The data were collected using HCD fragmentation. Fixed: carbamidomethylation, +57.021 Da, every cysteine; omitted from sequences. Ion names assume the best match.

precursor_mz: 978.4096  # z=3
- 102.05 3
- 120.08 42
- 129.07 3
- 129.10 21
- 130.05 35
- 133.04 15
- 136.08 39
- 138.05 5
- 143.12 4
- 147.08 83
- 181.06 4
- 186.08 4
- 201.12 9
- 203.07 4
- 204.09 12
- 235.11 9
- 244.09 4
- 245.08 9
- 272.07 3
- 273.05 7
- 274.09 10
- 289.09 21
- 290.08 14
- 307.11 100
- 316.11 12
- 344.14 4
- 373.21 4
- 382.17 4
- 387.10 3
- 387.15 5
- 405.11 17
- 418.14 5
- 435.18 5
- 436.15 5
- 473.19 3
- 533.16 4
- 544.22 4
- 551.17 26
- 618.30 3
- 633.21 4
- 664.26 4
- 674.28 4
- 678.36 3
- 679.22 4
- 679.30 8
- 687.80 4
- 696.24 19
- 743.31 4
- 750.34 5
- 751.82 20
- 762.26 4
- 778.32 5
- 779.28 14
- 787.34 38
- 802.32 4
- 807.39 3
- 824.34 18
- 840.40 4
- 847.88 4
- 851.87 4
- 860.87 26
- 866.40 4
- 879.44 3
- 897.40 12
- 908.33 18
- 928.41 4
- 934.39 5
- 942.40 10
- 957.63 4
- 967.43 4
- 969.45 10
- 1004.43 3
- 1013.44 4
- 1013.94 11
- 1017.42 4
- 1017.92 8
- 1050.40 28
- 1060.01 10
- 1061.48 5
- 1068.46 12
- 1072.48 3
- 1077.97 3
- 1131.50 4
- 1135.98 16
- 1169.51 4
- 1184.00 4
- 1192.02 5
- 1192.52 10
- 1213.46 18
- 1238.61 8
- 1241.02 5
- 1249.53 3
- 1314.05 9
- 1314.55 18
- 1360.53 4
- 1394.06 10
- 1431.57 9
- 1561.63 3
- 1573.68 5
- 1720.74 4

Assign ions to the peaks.
147.08 y1, 307.11 y2, 436.15 y3, 551.17 y4, 664.26 y5, 779.28 y6, 908.33 y7, 1050.40 y9, 1213.46 y10, 1360.53 y11, 1431.57 y12, 1184.00 y20²⁺, 1241.02 y21²⁺, 203.07 b2, 696.24 b6, 824.34 b7, 1068.46 b9, 1169.51 b10, 751.82 b13²⁺, 1573.68 b14, 787.34 b14²⁺, 1720.74 b15, 860.87 b15²⁺, 942.40 b16²⁺, 1013.44 b18²⁺, 1077.97 b19²⁺, 1192.02 b21²⁺, 1249.53 b22²⁺, 1314.05 b23²⁺, 1394.06 b24²⁺, 129.07 y1-H2O, 130.05 y1-NH3, 289.09 y2-H2O, 290.08 y2-NH3, 418.14 y3-H2O, 533.16 y4-H2O, 762.26 y6-NH3, 679.22 b6-NH3, 743.31 b13-NH3²⁺, 851.87 b15-H2O²⁺, 1004.43 b18-H2O²⁺, 235.11 YA internal, 244.09 NE internal, 245.08 ED internal, 316.11 AED internal, 344.14 DID internal, 382.17 AFY internal, 387.10 DEC-H2O internal, 387.15 AAED internal, 405.11 DEC internal, 435.18 TGFE internal, 473.19 EDID internal, 679.30 PFTGFE internal, 102.05 immonium E, 120.08 immonium F, 133.04 immonium C(cam), 136.08 immonium Y, 1192.52 b21²⁺ 13C, 1314.55 b23²⁺ 13C

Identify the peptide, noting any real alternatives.
SDYSNEKPFTGFEAFYAAEDIDECQ - very strong, 99%

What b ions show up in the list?
b2, b6, b7, b9, b10, b13, b14, b15, b16, b18, b19, b21, b22, b23 and b24.

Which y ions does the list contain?
y1, y2, y3, y4, y5, y6, y7, y9, y10, y11, y12, y20 and y21.

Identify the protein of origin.
Mannan-binding lectin serine protease 2 (MASP2, O00187), residues 119 to 143.

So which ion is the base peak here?
m/z 307.11 represents y2, namely the last 2 residues (CQ), charge 1+.